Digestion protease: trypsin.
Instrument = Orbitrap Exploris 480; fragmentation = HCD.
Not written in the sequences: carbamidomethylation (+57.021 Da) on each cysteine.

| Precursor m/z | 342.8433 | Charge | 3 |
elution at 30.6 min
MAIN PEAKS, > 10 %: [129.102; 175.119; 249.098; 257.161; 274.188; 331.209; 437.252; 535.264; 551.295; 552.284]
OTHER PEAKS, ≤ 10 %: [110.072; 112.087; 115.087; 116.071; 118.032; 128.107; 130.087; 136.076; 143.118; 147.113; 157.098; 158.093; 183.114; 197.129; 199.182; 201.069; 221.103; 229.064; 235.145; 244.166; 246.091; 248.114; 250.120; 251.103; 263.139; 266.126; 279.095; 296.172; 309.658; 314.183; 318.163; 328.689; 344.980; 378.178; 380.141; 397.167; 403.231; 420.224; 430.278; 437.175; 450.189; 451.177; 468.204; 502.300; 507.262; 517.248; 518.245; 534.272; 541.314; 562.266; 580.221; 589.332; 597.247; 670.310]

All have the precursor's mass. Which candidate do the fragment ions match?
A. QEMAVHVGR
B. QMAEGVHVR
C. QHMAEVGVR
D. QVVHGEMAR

Answer: C

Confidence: 0.99
Identified fragments:
110.072	immonium H
112.087	immonium R-NH3
158.093	y1-NH3
175.119	y1
248.114	b2-H2O
249.098	b2-NH3
257.161	y2-NH3
266.126	b2
274.188	y2
314.183	y3-NH3
331.209	y3
380.141	b3-NH3
397.167	b3
430.278	y4
450.189	b4-H2O
451.177	b4-NH3
468.204	b4
541.314	y5-H2O
580.221	b5-NH3
597.247	b5